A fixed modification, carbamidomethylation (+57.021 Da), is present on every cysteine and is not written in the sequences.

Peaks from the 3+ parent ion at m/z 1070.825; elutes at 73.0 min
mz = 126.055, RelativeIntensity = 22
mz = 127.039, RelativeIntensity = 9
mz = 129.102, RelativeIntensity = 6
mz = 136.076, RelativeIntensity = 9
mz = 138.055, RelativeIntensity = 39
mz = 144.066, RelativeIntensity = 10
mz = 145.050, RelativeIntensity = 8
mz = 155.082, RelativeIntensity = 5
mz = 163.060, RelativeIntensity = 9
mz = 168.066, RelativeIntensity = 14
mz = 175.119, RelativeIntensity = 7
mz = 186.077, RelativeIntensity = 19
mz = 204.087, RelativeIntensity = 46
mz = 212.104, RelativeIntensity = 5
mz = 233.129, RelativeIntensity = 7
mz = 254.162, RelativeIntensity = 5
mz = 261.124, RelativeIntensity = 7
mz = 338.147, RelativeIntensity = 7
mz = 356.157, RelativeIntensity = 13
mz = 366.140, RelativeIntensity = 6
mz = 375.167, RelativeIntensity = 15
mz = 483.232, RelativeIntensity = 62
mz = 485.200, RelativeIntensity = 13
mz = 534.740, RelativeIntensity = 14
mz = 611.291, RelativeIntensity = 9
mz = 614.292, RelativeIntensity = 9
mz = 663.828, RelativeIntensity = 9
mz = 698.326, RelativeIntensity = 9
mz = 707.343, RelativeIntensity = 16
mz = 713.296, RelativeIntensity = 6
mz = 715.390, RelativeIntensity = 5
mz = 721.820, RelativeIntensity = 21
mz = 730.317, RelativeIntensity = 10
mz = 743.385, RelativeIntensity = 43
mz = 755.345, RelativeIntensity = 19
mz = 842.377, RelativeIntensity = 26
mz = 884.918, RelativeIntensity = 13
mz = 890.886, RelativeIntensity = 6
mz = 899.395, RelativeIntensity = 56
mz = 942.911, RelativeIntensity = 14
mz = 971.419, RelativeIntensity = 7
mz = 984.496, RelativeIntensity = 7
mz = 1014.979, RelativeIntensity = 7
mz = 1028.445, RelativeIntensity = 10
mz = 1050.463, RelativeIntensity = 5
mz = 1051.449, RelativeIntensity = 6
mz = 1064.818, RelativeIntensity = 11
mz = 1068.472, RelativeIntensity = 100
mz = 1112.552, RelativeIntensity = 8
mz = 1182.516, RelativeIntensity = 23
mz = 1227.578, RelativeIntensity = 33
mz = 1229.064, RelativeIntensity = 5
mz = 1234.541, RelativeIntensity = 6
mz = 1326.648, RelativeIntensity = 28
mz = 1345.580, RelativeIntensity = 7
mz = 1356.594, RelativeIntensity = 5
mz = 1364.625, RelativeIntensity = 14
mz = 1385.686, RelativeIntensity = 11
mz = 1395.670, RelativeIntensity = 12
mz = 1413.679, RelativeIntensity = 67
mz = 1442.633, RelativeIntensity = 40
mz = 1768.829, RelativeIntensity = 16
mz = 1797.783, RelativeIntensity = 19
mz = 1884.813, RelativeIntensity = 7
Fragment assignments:
y1	175.119
y4	483.232
y5	611.291
y6	698.326
y7	755.345
y8	842.377
y9	971.419
y10	1068.472
y10++	534.740
y11	1182.516
y12	1345.580
y13	1442.633
y13++	721.820
y18	1797.783
y18++	899.395
y19	1884.813
y19++	942.911
y25++	1234.541
b2	254.162
b6	743.385
b9	984.496
b10	1112.552
b11	1227.578
b11++	614.292
b12	1326.648
b12++	663.828
b13	1413.679
b13++	707.343
b18	1768.829
b18++	884.918
b20++	1014.979
b27++	1364.625
y10-H2O	1050.463
y10-NH3	1051.449
y18-NH3++	890.886
b13-H2O	1395.670
a6	715.390
a13	1385.686
prec-H2O+++	1064.818
internal PG	155.082
internal NP	212.104
internal PY-CO	233.129
internal PY	261.124
internal PGGGS	356.157
internal PYN	375.167
internal PGSQD	485.200
imm. Y	136.076
Putative peptide: RPPYTQPGSQDVSPGGGSPYNPESGSQPNN(-nh3)R [35%] / RPPYTQPGSQDVSPGGGSPYNPESGSQPN(-nh3)NR [35%]
Precursor neutral mass: 3209.453 Da

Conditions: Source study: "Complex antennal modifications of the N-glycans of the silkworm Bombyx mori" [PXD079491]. Organism(s): Bombyx mori. Proteins were cut into peptides with trypsin. The spectra come from Q Exactive HF, and fragmentation was by HCD.